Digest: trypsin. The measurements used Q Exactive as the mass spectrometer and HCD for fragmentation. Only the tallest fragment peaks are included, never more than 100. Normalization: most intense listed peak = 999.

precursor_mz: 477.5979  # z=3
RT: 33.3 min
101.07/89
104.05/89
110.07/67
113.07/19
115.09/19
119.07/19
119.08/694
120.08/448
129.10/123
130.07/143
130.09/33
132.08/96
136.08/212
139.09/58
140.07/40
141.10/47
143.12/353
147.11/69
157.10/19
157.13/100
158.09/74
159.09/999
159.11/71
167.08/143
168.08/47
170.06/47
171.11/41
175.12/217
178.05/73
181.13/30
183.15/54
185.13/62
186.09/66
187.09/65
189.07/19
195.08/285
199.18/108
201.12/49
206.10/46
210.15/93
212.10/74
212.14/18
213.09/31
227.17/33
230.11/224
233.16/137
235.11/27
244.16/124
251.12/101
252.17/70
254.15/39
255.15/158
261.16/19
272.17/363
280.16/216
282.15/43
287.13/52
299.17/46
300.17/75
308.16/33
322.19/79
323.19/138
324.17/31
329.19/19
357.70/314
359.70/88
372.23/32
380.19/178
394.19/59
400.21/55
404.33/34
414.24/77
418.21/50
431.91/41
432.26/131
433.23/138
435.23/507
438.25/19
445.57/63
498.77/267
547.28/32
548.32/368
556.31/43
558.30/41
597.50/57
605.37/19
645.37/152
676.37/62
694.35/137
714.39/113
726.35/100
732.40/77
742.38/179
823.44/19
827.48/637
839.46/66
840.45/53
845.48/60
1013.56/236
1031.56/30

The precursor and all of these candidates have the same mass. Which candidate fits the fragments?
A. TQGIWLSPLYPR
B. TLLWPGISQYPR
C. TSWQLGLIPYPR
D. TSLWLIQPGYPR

The answer is A.

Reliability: 99%
Fragment matches:
  159.09 immonium W
  827.48 y7-H2O
  435.23 y3
  548.32 y4
  272.17 y2
  143.12 internal GI-CO
  357.70 y6-H2O++
  1013.56 y8-H2O
  230.11 b2
  175.12 y1
  136.08 immonium Y
  255.15 y2-NH3
  645.37 y5
  323.19 y5++
  714.39 y6-H2O
  101.07 immonium Q
  414.24 y7-H2O++
  732.40 y6
  300.17 internal IW
  212.10 b2-H2O
  158.09 y1-NH3
  186.09 internal QG
  845.48 y7
  287.13 b3
  418.21 y3-NH3
  201.12 internal LS
  299.17 internal QGI
  171.11 internal GI
  213.09 b2-NH3
  1031.56 y8